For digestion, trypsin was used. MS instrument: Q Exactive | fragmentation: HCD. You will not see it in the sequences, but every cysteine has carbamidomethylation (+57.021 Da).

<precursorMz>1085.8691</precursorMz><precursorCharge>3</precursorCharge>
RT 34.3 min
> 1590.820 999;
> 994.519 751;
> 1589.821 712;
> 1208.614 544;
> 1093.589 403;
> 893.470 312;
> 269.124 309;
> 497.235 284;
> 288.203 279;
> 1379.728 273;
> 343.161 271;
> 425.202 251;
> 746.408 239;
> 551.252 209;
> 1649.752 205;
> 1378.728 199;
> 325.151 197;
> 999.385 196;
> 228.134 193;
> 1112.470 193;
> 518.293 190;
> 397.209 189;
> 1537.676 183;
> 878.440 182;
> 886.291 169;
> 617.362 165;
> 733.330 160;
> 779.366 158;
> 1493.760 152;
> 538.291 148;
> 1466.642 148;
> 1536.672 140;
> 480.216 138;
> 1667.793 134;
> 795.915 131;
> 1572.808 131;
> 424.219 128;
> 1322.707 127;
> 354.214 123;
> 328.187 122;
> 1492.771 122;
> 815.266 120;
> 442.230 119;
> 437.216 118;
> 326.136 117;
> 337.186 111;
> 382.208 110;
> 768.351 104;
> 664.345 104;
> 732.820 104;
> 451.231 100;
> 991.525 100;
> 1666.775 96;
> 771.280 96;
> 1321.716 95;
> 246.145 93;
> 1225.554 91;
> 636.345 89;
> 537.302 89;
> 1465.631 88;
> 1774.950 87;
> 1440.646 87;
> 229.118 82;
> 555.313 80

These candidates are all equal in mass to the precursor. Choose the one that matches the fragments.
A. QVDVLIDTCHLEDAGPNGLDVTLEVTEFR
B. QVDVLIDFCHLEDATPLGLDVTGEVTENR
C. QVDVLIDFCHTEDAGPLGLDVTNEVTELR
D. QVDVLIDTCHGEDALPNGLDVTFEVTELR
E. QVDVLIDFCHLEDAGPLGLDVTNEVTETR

D
Matches (b and y ions) = 14 for A, 4 for B, 8 for C, 17 for D and 4 for E.

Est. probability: 99%
Ion assignments:
1590.82  y14 isotope
994.52  y8
1589.82  y14
1208.61  y10
1093.59  y9
893.47  y7
269.12  int(PNG)
497.24  int(PNGLD)
288.20  y2
1379.73  y12 isotope
343.16  b3
425.20  b4-NH3
746.41  y6
1649.75  b15-NH3
1378.73  y12
325.15  b3-H2O
228.13  b2
518.29  y4
397.21  int(DALP)
1537.68  b14-NH3 isotope
617.36  y5
538.29  b5-NH3
1466.64  b13-NH3 isotope
1536.67  b14-NH3
1572.81  y14-NH3
424.22  b4-H2O
328.19  int(DVL)
1492.77  y13
442.23  b4
326.14  b3-NH3
382.21  int(LPNG)
768.35  b14-H2O++
732.82  b13-H2O++
1666.78  b15
1321.72  y11
537.30  b5-H2O
1465.63  b13-NH3
229.12  int(ID)
555.31  b5